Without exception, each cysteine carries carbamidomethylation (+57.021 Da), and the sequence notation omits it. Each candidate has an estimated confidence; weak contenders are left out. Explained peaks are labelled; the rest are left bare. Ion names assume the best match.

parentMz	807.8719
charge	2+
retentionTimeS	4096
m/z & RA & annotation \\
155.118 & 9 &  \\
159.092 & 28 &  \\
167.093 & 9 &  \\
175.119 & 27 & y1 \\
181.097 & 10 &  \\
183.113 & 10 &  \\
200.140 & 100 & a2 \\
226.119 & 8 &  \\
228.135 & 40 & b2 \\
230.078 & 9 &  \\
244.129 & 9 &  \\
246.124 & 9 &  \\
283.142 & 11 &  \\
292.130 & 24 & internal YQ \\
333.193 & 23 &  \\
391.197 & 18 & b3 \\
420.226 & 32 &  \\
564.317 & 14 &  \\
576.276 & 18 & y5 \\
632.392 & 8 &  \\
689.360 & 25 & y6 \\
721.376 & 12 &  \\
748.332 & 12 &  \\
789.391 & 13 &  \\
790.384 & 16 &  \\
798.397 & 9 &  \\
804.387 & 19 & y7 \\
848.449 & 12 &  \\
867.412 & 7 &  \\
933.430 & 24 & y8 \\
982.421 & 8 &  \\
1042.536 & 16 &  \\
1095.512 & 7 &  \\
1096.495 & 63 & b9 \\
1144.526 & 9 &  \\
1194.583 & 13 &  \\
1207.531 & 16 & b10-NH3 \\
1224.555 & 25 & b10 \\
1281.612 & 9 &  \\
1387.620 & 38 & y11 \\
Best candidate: NIYQYEDLGQTDR
ID confidence: 99%
Molecular formula: C69H103N19O26
Monoisotopic mass: 1613.7322 Da
Error: -1.8 ppm
Bond coverage: 9 of 12
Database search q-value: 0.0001

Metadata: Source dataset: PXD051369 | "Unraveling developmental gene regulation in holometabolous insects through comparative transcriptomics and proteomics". The analysed material came from Bombyx mori. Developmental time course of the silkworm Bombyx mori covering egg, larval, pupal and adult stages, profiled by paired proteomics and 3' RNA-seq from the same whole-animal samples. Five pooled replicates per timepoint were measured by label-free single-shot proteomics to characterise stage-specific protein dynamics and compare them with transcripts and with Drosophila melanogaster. Peptides were produced with trypsin as the protease. Fragmentation was carried out by HCD, with Orbitrap Exploris 480 as the instrument.